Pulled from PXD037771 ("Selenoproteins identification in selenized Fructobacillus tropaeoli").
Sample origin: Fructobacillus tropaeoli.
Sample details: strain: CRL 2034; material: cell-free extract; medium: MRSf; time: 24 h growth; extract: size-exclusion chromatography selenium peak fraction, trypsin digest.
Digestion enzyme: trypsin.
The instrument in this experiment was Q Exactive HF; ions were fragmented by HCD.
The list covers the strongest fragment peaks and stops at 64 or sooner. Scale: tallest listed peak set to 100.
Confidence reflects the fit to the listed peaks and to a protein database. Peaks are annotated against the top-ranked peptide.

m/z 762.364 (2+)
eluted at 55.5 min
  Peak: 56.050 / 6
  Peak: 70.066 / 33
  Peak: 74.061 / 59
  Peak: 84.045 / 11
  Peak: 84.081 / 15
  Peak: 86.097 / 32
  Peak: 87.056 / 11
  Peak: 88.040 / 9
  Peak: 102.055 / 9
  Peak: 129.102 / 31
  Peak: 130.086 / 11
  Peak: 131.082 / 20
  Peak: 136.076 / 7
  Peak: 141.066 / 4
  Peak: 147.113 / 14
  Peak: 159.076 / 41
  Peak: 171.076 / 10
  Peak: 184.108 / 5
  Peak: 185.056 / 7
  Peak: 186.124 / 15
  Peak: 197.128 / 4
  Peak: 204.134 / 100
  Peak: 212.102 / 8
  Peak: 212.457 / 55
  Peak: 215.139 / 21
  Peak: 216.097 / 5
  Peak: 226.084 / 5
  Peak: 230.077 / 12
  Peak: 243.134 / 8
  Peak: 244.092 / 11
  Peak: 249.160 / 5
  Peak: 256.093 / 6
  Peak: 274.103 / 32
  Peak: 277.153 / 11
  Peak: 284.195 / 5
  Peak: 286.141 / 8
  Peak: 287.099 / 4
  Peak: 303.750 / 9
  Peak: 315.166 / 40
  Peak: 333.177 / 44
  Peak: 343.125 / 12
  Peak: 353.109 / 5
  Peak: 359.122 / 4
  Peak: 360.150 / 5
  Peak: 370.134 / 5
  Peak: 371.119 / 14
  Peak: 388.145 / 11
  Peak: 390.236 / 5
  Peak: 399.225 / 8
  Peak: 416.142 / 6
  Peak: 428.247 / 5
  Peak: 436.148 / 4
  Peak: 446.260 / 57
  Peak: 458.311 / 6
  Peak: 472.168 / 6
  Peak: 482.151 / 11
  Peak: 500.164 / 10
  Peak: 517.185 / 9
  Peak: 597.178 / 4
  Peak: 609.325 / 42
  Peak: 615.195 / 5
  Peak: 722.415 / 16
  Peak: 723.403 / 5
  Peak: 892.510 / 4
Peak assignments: 74.061 a1, 84.045 imm(E-H2O), 84.081 imm(K-NH3), 86.097 imm(L/I), 87.056 imm(N), 88.040 imm(D), 102.055 imm(E), 129.102 y1-H2O, 130.086 y1-NH3, 131.082 a2, 136.076 imm(Y), 141.066 b2-H2O, 147.113 y1, 159.076 b2, 186.124 y2-H2O, 204.134 y2, 215.139 internal LE-CO, 216.097 internal NE-CO, 226.084 internal NE-H2O, 230.077 internal DN, 243.134 internal LE, 244.092 internal NE, 249.160 internal LY-CO, 256.093 b3-H2O, 274.103 b3, 277.153 internal LY, 284.195 internal GLL, 286.141 internal DGL, 287.099 internal GDN, 315.166 y3-H2O, 333.177 y3, 359.122 internal DNE, 360.150 a4, 370.134 b4-H2O, 371.119 b4-NH3, 388.145 b4, 390.236 internal LLY, 399.225 internal DGLL, 416.142 internal GDNE, 428.247 y4-H2O, 446.260 y4, 500.164 b5-NH3, 517.185 b5, 609.325 y5, 615.195 b6-NH3, 722.415 y6, 892.510 y8
First choice: TGDNEDGLLYLEGK - 99%
Modified residues: none | Molecular formula: C65H102N16O26 | Calculated mass: 1522.7151 Da | Intensity explained: 81% | Backbone bonds with an ion: 11 of 13 | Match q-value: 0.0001 | From protein: Glucose-6-phosphate isomerase (pgi, A0ABM9N0D9)